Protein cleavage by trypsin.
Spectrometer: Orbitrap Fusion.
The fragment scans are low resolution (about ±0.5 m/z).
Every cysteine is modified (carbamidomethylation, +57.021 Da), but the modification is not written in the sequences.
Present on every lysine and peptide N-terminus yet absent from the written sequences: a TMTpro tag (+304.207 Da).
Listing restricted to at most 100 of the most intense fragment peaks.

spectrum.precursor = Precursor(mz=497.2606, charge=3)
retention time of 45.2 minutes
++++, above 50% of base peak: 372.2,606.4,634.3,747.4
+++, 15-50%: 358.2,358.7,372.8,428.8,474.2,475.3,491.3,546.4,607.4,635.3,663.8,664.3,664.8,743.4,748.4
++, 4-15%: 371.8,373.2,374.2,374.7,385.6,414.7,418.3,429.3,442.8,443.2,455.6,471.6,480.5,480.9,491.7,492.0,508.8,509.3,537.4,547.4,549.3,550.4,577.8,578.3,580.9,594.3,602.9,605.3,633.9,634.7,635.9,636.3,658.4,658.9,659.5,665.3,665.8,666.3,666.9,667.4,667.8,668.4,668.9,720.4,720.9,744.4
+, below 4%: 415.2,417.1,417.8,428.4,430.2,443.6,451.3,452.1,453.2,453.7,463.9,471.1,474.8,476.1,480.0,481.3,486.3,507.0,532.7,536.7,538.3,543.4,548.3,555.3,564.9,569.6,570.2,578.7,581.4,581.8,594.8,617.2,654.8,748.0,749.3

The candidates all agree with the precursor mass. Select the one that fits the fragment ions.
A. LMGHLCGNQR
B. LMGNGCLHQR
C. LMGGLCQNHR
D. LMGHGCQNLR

A, LMGHLCGNQR. b and y ions with a match: 18 for A, 10 for B, 8 for C and 12 for D.

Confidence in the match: 99%
Annotation: 474.2: y4, 634.3: y5, 747.4: y6, 374.2: y6++, 442.8: y7++, 358.2: y9+++, 418.3: b1, 549.3: b2, 606.4: b3, 743.4: b4, 372.2: b4++, 428.8: b5++, 508.8: b6++, 550.4: b2 13C, 607.4: b3 13C, 744.4: b4 13C